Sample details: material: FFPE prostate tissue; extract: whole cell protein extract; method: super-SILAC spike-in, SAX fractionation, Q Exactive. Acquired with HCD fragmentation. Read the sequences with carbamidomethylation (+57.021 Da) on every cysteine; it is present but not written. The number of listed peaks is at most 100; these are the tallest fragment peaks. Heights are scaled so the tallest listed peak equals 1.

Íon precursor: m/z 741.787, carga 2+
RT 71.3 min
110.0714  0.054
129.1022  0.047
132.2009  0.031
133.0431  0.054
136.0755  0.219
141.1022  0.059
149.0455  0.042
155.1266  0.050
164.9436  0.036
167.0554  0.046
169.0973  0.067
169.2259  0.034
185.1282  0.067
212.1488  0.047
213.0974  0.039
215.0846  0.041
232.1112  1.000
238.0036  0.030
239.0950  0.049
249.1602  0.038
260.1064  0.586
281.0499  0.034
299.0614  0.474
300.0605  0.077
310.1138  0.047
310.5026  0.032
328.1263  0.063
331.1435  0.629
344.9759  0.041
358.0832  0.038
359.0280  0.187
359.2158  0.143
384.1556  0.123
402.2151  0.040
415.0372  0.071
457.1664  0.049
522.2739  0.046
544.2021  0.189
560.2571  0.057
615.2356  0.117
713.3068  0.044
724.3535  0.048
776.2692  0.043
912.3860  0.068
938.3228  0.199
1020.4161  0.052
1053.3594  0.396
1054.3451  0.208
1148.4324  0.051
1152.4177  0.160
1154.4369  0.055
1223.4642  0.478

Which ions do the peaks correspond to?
[(213.0974, "y2"), (328.1263, "y3"), (457.1664, "y4"), (544.2021, "y5"), (615.2356, "y6"), (938.3228, "y8"), (1053.3594, "y9"), (1152.4177, "y10"), (1223.4642, "y11"), (260.1064, "b2"), (331.1435, "b3"), (310.1138, "y3-18"), (133.0431, "a1"), (232.1112, "a2"), (110.0714, "imm(H)"), (136.0755, "imm(Y)")]

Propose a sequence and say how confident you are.
CVAVDYCASEN(deam)HG (0.99)

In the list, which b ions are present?
b2 and b3.

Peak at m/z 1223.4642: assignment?
The ion at m/z 1223.4642 is y11, corresponding to the last 11 residues (AVDYCASENHG), charge 1+.

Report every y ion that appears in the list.
y2, y3, y4, y5, y6, y8, y9, y10 and y11.

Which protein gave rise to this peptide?
Matrilin-2 (MATN2, O00339), residues 318 to 330.